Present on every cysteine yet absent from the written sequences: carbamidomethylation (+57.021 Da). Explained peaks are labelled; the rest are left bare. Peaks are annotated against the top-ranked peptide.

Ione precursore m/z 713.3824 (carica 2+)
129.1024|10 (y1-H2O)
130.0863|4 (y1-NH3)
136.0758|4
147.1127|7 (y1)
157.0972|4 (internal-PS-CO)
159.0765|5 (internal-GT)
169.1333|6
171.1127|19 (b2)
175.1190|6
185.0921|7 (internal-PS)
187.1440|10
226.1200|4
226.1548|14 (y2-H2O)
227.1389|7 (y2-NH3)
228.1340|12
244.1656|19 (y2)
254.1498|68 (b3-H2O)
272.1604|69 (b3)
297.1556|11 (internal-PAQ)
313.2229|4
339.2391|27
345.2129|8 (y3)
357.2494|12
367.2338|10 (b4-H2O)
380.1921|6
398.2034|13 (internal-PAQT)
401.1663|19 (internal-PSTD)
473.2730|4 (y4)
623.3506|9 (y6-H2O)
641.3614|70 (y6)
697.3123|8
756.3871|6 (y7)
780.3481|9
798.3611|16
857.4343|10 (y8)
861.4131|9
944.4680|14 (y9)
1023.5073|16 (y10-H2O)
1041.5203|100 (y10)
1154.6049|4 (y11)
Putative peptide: IGTLPSTDPAQTPK (99%)
Modified residues: none
Precursor error: -0.6 ppm
Bond coverage: 11 of 13
Precursor neutral mass: 1424.750 Da
Residues the ladder does not order: I1-G2, P9-A10

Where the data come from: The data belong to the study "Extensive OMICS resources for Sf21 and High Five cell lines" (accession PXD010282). Species listed for the study: Spodoptera frugiperda and Trichoplusia ni. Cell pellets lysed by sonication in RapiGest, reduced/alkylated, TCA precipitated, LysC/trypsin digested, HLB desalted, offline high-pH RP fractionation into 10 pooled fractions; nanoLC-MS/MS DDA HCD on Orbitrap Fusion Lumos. Sample conditions: strain: Sf21; material: cells; extract: tryptic peptides, high pH reversed-phase prefractionated; method: MaxQuant Andromeda peak list, HCD FTMS. Digestion enzyme: trypsin. Note that fragments of known charge are reported as if singly charged.